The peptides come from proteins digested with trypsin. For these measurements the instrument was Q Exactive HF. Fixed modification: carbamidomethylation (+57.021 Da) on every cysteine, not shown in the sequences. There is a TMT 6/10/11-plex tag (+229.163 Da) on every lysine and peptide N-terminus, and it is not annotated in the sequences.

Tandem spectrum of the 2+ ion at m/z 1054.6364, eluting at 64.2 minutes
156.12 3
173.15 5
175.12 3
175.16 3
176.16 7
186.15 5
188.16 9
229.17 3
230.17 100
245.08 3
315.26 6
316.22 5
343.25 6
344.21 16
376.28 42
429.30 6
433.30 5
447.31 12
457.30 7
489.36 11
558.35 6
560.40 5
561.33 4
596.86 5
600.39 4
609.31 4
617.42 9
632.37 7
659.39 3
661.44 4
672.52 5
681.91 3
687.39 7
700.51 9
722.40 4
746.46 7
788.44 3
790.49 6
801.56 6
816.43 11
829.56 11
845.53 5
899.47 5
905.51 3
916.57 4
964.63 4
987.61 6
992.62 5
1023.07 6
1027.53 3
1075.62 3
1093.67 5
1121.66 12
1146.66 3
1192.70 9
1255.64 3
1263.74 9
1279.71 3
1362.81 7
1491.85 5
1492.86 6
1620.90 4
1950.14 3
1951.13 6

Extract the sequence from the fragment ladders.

Charge 2+ and m/z 1054.6364 put the neutral mass of the precursor at 2107.258 Da.

Starting from water plus a proton (19.018), the y series reads from the C-terminus:
y1 376.28: +357.26 = K(+229.16)
y2 489.36: +113.08 = L/I
y3 617.42: +128.06 = Q
y4 746.46: +129.04 = E
y5 845.53: +99.07 = V
y6 916.57: +71.04 = A
y7 987.61: +71.04 = A
y9 1279.71: +292.10 = a gap, perhaps E + Y
From: last y ion; to: whole peptide (MH+); difference: 828.56 = an unread stretch

b series | from N-terminus | start H+ (1.007):
b1 343.25: +342.24 = L/I with the terminal +229.16
b2 700.51: +357.26 = K(+229.16)
b3 829.56: +129.05 = E
b4 992.62: +163.06 = Y
b5 1121.66: +129.04 = E
b6 1192.70: +71.04 = A
b7 1263.74: +71.04 = A
b8 1362.81: +99.07 = V
b9 1491.85: +129.04 = E
The gap from the last b ion to the whole peptide (MH+, less water) is 598.40, which corresponds to an unread stretch

The match is the peptide LKEYEAAVEQLK. Its calculated mass is 2107.250 Da. Note that the steps do not separate L from I.

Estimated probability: 0.99
Interpreted peaks: {"230.17": "whole tag", "315.26": "a1", "343.25": "b1", "376.28": "y1", "489.36": "y2", "596.86": "b6^2", "600.39": "y3-NH3", "617.42": "y3", "632.37": "b7^2", "672.52": "a2", "681.91": "b8^2", "700.51": "b2", "746.46": "y4", "801.56": "a3", "829.56": "b3", "845.53": "y5", "916.57": "y6", "964.63": "a4", "987.61": "y7", "992.62": "b4", "1093.67": "a5", "1121.66": "b5", "1192.70": "b6", "1263.74": "b7", "1279.71": "y9", "1362.81": "b8", "1491.85": "b9", "1492.86": "b9 isotope"}